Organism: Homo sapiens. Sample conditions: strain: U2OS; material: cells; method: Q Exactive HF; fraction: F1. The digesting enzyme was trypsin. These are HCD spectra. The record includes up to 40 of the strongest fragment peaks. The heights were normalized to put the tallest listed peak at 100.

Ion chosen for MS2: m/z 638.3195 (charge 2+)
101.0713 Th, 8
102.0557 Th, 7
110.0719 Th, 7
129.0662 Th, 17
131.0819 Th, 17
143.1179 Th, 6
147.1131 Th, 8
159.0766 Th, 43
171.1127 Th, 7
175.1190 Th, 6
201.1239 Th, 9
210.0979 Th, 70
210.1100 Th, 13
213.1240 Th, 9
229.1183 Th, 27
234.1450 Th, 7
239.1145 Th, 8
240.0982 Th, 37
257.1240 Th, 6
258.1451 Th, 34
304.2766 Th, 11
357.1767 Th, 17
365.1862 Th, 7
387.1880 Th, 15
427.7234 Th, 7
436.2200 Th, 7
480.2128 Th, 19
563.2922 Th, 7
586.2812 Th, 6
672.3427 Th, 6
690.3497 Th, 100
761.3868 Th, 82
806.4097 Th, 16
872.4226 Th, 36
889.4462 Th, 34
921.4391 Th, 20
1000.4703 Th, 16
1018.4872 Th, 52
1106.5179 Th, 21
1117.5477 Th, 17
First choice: SAVEQAPIDMSK [confident]
Modified residues: none
Molecular formula: C53H90N14O20S
Calculated monoisotopic mass: 1274.6177 Da
Share of listed intensity explained: 70%
Backbone bonds with an ion: 9 of 11
Protein match: A disintegrin and metalloproteinase with thrombospondin motifs 3 (ADAMTS3, O15072)
Precursor neutral mass: 1274.624 Da
Residues the ladder does not order: S1-A2, P7-I8
What each peak is: 690.3497 = y6, 761.3868 = y7, 1018.4872 = y9, 159.0766 = b2, 872.4226 = y8-NH3, 889.4462 = y8, 258.1451 = b3, 229.1183 = int VE, 480.2128 = y4, 1117.5477 = y10, 357.1767 = int VEQ, 131.0819 = a2, 1000.4703 = y9-H2O, 387.1880 = b4, 201.1239 = int VE-CO, 101.0713 = immonium Q, 147.1131 = y1, 102.0557 = immonium E, 171.1127 = int AV, 436.2200 = y8-H2O(2+), 365.1862 = y3, 234.1450 = y2, 143.1179 = int AV-CO, 586.2812 = b6, 672.3427 = y6-H2O